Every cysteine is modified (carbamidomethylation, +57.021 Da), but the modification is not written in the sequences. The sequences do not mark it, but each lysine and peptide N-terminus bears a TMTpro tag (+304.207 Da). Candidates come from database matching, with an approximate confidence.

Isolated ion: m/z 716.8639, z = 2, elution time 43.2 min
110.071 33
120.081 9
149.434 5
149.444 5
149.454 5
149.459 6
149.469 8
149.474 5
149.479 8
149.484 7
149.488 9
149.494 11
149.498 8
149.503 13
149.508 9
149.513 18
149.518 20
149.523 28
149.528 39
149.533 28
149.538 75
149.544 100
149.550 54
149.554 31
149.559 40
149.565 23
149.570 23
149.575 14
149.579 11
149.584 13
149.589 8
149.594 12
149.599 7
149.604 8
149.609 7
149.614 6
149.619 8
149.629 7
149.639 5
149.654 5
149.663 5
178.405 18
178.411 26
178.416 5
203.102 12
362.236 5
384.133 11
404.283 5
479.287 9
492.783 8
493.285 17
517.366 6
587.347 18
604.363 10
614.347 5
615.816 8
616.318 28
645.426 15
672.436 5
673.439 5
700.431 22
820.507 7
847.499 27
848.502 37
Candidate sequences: {"GPQLFHMDPS": "50%"}
Fragment assignments: 203.102 -> y2 +PS, 362.236 -> b1 +G, 587.347 -> b3 +PQ, 700.431 -> b4 +L, 847.499 -> b5 +F, 492.783 -> b6(2+) +H, 615.816 -> b8(2+) +MD, 672.436 -> a4, 110.071 -> imm H, 120.081 -> imm F

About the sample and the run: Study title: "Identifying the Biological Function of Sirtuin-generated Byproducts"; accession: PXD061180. Sample source (organism): Homo sapiens. Sample details: strain: HCT116; material: cell lysate; extract: soluble fraction after 48-58 °C heat gradient; multiplexed treatments: water control, O-acetyl-ADP-ribose, ADP-ribose, nicotinamide, NAD, AMP (1 mM each). The digestion used trypsin. Instrument: Orbitrap Fusion Lumos, HCD.